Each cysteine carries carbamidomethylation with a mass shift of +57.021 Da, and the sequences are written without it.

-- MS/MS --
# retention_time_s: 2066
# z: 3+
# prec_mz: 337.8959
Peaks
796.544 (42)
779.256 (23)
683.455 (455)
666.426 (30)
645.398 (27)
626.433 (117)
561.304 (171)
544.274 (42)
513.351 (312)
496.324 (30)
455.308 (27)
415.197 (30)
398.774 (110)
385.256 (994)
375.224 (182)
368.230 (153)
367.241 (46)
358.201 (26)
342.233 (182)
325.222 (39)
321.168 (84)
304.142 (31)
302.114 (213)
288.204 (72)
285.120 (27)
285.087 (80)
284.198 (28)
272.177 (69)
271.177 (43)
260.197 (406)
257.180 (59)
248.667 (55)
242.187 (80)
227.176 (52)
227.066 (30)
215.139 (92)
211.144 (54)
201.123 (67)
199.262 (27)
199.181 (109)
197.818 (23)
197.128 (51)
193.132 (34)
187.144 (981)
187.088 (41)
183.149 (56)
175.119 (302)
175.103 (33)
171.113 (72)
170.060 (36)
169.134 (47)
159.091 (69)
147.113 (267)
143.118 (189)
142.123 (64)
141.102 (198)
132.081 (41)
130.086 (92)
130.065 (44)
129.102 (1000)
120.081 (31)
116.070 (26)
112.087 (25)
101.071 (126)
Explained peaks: 112.087 is imm. R-NH3 | 143.118 is internal-LG-CO | 171.113 is internal-LG | 175.119 is y1 | 183.149 is internal-PL-CO | 187.144 is a2 | 193.132 is y3^2 | 197.128 is b2-H2O | 199.181 is internal-LL-CO | 211.144 is internal-PL | 215.139 is b2 | 227.176 is internal-LL | 242.187 is internal-LK | 248.667 is y4-NH3^2 | 257.180 is y4^2 | 271.177 is y2-NH3 | 284.198 is internal-LLG | 288.204 is y2 | 342.233 is y6^2 | 368.230 is y3-NH3 | 385.256 is y3 | 398.774 is y7^2 | 496.324 is y4-NH3 | 513.351 is y4 | 666.426 is y6-NH3 | 683.455 is y6 | 796.544 is y7
Sequence: TLLGLKPLR via the M+1 peak
Est. probability: 90%
Could also be: none in contention
Mods: none
Formula: C47H87N13O11
Calculated monoisotopic mass: 1009.6648 Da
Matched intensity: 54%
Backbone bonds with an ion: 6 of 8
Measured neutral mass: 1010.666 Da (M+1 peak)
Stretches of unproven order: T1-L2, G4-L5

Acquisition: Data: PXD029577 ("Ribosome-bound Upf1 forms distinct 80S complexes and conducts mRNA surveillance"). Species of origin: Saccharomyces cerevisiae. Experimental condition: method: Orbitrap Fusion Lumos, C-terminal FLAG tag dataset. The peptides result from digestion with trypsin.